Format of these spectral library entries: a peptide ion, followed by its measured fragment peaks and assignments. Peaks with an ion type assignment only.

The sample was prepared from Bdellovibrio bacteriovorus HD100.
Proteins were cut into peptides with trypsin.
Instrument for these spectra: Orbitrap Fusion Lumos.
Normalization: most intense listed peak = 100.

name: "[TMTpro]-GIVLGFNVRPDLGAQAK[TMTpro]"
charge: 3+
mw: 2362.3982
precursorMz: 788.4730
peak_list:
  1103.642: 100  # y8
  736.930: 40  # b11(2+)
  891.558: 30  # b6
  574.389: 28  # b3
  475.320: 24  # b2
  451.320: 23  # y1
  782.797: 15  # parent-17(3+)
  630.891: 14  # b9(2+)
  687.471: 13  # b4
  778.471: 12  # y5
  522.359: 12  # y2
  744.495: 12  # b5
  921.530: 9  # b15(2+)
  679.912: 9  # y10(2+)
  305.213: 8  # whole tag
Probability: 90%
Competing matches: [TMTpro]-GIVIGFNVRPDLGAQAK[TMTpro] (prob. 5%)

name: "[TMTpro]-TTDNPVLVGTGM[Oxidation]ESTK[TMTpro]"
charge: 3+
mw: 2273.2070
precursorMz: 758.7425
peak_list:
  736.378: 100  # b4
  639.399: 27  # y3
  932.498: 23  # b6
  451.319: 20  # y1
  552.366: 18  # y2
  622.336: 16  # b3
  768.440: 15  # y4
  1045.582: 12  # b7
  1066.569: 10  # y8-64
  1130.562: 8  # y8
  908.500: 7  # y6-64
  1144.651: 6  # b8
  915.477: 5  # y5
  406.260: 5  # b1
  904.505: 5  # a6
  972.497: 4  # y6
  833.429: 4  # b5
  750.430: 4  # y4-18
  1165.635: 4  # y9-64
  851.477: 3  # y5-64
  1009.547: 3  # y7-64
  1112.557: 2  # y8-18
  1229.635: 2  # y9
  1017.588: 2  # a7
  334.106: 2  # internal GM[Oxidation]E
  205.063: 2  # internal GM[Oxidation]
  507.308: 2  # b2
  305.213: 2  # whole tag
  1278.719: 2  # y10-64
  1073.545: 2  # y7
  1342.725: 2  # y10
  556.780: 2  # y8-18(2+)
  363.132: 2  # internal GTGM[Oxidation]
  1028.558: 2  # b7-17
  277.084: 1  # internal M[Oxidation]E
  615.319: 1  # y9(2+)
Probability: 99%

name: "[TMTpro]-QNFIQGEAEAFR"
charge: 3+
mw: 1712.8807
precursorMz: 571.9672
peak_list:
  547.315: 100  # b2
  694.383: 59  # b3
  907.424: 48  # y8
  779.367: 45  # y7
  120.081: 42  # immonium F
  433.272: 33  # b1
  666.389: 24  # a3
  890.400: 21  # y8-17
  593.302: 19  # y5
  393.224: 16  # y3
  807.466: 10  # b4
  722.343: 9  # y6
  175.119: 9  # y1
  889.416: 8  # y8-18
  1020.510: 7  # y9
  305.215: 6  # whole tag
  522.267: 6  # y4
  519.320: 6  # a2
  445.211: 5  # y8-18(2+)
  376.197: 5  # y3-17
  322.188: 4  # y2
  305.160: 4  # y2-17
  315.130: 3  # internal QGE
  201.087: 3  # internal EA
  762.336: 2  # y7-17
  297.119: 2  # internal QGE-18
  219.113: 2  # internal AF
Probability: 99%

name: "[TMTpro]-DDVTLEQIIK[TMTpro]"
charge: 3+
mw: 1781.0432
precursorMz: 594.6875
peak_list:
  564.402: 100  # y2
  451.319: 88  # y1
  735.382: 78  # b4
  717.372: 57  # b4-18
  634.335: 36  # b3
  848.465: 33  # b5
  535.267: 29  # b2
  977.508: 27  # b6
  677.486: 20  # y3
  1105.565: 15  # b7
  240.097: 11  # internal EQ-18
  243.133: 9  # internal LE
  258.107: 7  # internal EQ
  830.454: 7  # b5-18
  788.516: 6  # y4-17
  820.472: 6  # a5
  371.190: 6  # internal LEQ
  805.543: 5  # y4
  305.213: 5  # whole tag
  215.138: 5  # internal TL
  420.240: 5  # b1
  344.180: 4  # internal TLE
  707.389: 3  # a4
  606.339: 2  # a3
  1077.575: 2  # a7
  934.581: 2  # y5
  916.576: 2  # y5-18
Probability: 99%